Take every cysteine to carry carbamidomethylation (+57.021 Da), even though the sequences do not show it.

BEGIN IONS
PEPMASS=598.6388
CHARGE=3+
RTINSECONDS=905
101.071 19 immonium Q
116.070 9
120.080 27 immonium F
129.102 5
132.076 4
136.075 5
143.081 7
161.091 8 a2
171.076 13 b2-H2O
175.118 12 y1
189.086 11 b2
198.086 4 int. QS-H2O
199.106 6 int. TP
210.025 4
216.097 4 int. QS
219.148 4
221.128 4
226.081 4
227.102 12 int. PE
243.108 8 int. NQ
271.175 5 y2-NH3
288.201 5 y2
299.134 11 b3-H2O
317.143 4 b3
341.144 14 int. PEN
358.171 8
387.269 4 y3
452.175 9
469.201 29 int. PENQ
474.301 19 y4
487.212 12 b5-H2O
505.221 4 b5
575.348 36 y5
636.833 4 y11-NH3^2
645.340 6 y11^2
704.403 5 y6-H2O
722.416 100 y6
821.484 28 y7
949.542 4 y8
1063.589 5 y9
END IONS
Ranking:
1) STQSTPENQVFTSVLR | 99%
PTMs: none; Elemental formula: C76H124N22O28; Monoisotopic mass: 1792.8955 Da; Backbone bonds with an ion: 12 of 15; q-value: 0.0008; Species: Dictyostelium discoideum; Measured neutral mass: 1792.895 Da; Stretches of unproven order: S1-T2, S4-T5, P6-E7

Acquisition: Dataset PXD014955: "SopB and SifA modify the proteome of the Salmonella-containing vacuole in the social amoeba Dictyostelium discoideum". Organisms in this study: Dictyostelium discoideum and Salmonella enterica subsp. enterica serovar Typhimurium str. 14028S. Conditions of this sample: fraction: gel slice 5. Cleavage enzyme: trypsin. Spectra were acquired by HCD fragmentation; the instrument was Q Exactive.